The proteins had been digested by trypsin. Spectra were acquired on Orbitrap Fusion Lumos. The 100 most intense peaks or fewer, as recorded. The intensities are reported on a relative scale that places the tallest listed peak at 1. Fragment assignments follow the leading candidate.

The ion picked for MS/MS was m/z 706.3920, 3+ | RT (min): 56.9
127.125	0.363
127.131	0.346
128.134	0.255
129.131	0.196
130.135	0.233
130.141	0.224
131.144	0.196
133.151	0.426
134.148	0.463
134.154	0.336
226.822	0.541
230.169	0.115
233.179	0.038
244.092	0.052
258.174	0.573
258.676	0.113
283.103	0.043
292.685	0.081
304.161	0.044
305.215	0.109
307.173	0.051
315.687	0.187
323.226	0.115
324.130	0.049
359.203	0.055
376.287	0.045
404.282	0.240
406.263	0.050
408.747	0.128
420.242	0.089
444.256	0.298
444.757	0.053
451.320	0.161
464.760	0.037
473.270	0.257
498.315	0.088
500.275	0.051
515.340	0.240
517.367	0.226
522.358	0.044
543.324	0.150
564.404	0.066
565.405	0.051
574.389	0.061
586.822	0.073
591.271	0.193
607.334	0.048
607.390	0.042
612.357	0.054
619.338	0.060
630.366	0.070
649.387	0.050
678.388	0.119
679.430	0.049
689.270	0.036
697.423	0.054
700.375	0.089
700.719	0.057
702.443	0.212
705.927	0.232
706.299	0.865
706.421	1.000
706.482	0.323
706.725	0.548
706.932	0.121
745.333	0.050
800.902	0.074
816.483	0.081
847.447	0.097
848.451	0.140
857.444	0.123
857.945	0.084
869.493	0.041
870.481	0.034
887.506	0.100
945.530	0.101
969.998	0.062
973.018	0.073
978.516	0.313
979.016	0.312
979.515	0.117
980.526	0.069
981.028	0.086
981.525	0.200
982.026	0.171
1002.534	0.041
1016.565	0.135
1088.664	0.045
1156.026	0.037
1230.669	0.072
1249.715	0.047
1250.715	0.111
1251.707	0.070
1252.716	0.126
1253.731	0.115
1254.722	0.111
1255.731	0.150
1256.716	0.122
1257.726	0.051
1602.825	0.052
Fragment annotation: y4 at 515.340; y4²⁺ at 258.174; y5 +N[+0.9840] at 630.366; y5²⁺ at 315.687; y6²⁺ +S at 359.203; y8 +AV at 887.506; y8²⁺ at 444.256; y9 +D at 1002.534; y11²⁺ +AV at 586.822; y15²⁺ at 800.902; y16²⁺ +I at 857.444; b1 +[+304.2071]-V at 404.282; b2 +I at 517.367; b3 +G at 574.389; b4 +Q at 702.443; b5 +N at 816.483; b6 +E at 945.530; b7 +A at 1016.565; b9 +VD at 1230.669; b13 at 1602.825; y4-NH3 at 498.315; y5-NH3²⁺ at 307.173; y8-H2O at 869.493; y8-NH3 at 870.481; y16-H2O²⁺ at 848.451; a1 at 376.287; precursor-NH3³⁺ at 700.719; int(NE) at 244.092; cleaved tag at 305.215; reporter at 127.125; reporter at 127.131; reporter at 128.134; reporter at 129.131; reporter at 130.135; reporter at 130.141; reporter at 131.144; reporter at 133.151; reporter at 134.148; reporter at 134.154; y4²⁺ 13C at 258.676; y8²⁺ 13C at 444.757; y16²⁺ 13C at 857.945
Best match: [+304.2071]-VIGQNEAVDAVSN[+0.9840]AIRR
Probability: 99%
PTMs: a TMTpro tag on the N-terminus and deamidation on N13 | Chemical formula: C83[13C]7H154N26[15N]2O30 | Error: -0.9 ppm | Matched intensity: 45% | Bonds covered: 12 of 16 | Observed mass: 2116.154 Da